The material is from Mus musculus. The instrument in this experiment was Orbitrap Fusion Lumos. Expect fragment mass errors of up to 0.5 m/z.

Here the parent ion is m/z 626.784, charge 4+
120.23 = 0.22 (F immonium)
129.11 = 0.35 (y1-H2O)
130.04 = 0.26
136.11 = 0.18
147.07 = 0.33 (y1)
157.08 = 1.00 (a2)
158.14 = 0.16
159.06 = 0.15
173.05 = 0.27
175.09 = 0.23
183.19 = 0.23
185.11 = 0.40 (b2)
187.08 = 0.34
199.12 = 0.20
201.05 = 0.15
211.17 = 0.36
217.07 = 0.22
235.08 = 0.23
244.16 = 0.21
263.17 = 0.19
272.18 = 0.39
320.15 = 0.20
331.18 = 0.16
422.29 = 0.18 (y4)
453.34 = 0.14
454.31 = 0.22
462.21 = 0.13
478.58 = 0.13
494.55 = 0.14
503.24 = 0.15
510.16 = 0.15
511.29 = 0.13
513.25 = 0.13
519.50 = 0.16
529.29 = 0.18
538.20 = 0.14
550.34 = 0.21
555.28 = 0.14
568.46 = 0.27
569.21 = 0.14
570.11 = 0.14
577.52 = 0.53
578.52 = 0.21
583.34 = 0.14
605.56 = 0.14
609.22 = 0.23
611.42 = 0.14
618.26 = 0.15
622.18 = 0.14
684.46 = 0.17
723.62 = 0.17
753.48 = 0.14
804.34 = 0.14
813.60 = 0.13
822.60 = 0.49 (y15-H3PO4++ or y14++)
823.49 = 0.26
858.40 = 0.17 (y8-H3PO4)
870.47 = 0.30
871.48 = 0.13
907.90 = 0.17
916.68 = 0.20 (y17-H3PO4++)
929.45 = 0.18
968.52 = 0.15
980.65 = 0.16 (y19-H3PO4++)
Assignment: AIFDGASTPTHHLSLHS[Phospho]DDSSTK (about even, 60%) / AIFDGASTPTHHLSLHSDDSS[Phospho]TK (less likely, 10%) / AIFDGASTPTHHLSLHSDDS[Phospho]STK (less likely, 10%) / AIFDGASTPTHHLSLHSDDSST[Phospho]K (less likely, 10%)
Protein: Cerebral cavernous malformations protein 2 homolog (Ccm2, Q8K2Y9); Residues: 232-254; Protein's organism: Mus musculus